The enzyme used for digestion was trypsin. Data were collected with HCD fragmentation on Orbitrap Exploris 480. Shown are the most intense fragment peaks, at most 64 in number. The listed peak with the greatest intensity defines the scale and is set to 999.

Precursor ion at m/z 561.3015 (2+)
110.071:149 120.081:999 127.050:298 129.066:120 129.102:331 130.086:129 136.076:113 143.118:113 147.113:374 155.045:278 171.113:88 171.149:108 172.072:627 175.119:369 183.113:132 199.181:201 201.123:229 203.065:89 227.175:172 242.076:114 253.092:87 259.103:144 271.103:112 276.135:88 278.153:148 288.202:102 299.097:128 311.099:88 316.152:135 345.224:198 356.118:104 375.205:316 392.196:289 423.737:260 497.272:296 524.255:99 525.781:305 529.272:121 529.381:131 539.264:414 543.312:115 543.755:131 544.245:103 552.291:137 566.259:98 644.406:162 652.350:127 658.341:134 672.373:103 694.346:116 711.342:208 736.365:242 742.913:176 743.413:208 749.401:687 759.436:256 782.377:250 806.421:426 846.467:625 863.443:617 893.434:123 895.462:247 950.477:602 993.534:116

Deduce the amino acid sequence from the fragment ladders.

The precursor at m/z 561.3015, charge 2+, has a neutral mass of 1120.588 Da.

y ladder (C-terminus first), start = water + proton (19.018):
y1 175.119: +156.101 = R
y2 288.202: +113.083 = L/I
y4 529.381: +241.179 = maybe K + L/I; order not shown
y5 644.406: +115.025 = D
y6 759.436: +115.030 = D
y7 846.467: +87.031 = S
y8 993.534: +147.067 = F
From the end of the y ladder to the whole peptide (MH+): 128.06 = maybe Q, or A + G; order not shown

b ladder as read from the N-terminus, with a proton (1.007) as the base:
b ion 129.066: +128.059 = maybe Q, or A + G; order not shown
b ion 276.135: +147.069 = F

Putting the steps together: <gap 128.059>FSDD<gap 241.179>LR. This is not a full sequence. L = Leu or Ile.

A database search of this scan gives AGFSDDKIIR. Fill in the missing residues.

128.059: AG, 128.059 by calculation
241.179: KI, 241.179 by calculation
The whole peptide comes to 1120.588 Da, against 1120.588 measured.

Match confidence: 99%
Annotation:
  120.08 immonium F
  129.07 b2
  175.12 y1
  276.14 b3
  288.20 y2
  423.74 y7^2+
  497.27 y8^2+
  525.78 y9^2+
  529.38 y4
  552.29 parent-H2O^2+
  644.41 y5
  759.44 y6
  846.47 y7
  993.53 y8